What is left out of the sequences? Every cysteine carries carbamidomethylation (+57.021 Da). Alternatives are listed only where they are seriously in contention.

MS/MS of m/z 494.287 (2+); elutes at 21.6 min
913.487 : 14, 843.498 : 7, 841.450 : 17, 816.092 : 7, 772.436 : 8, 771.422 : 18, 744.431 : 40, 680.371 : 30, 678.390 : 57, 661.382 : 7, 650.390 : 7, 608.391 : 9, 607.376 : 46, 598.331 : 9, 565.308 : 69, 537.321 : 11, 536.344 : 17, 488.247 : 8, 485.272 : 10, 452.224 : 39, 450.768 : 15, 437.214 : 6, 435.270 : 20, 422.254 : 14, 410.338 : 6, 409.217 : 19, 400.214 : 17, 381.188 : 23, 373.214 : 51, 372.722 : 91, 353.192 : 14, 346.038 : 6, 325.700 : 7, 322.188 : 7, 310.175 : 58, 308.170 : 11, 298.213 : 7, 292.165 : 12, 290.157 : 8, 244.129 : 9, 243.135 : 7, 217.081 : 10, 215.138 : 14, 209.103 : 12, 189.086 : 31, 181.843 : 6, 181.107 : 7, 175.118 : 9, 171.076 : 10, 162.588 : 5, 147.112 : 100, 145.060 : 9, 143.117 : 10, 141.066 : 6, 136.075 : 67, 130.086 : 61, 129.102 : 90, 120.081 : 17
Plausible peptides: {"SGVHALIYK": "secure"}
Modifications: none; Calculated monoisotopic mass: 986.5549 Da; Matched intensity: 71%; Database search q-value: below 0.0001; Precursor neutral mass: 986.559 Da
Annotated peaks:
ion	m/z
y1	147.112
y2	310.175
y4	536.344
y5	607.376
y6	744.431
y6 2+	372.722
y7	843.498
y7 2+	422.254
y8 2+	450.768
b2	145.060
b3	244.129
b4	381.188
b5	452.224
b6	565.308
b7	678.390
b8	841.450
y1-H2O	129.102
y1-NH3	130.086
y2-H2O	292.165
a4	353.192
precursor-H2O 2+	485.272
internal HA-CO	181.107
internal HA	209.103
internal ALI	298.213
internal VHA	308.170
internal HAL	322.188
internal HALI	435.270
imm Y	136.075

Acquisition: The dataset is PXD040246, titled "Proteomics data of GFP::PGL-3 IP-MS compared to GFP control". Species sampled: Caenorhabditis elegans. Experimental condition: material: embryos; treatment: heat stress (26 °C); extract: GFP-Trap immunoprecipitation. Peptides were produced with trypsin as the protease. Spectra were recorded on Orbitrap Exploris 480 using HCD fragmentation.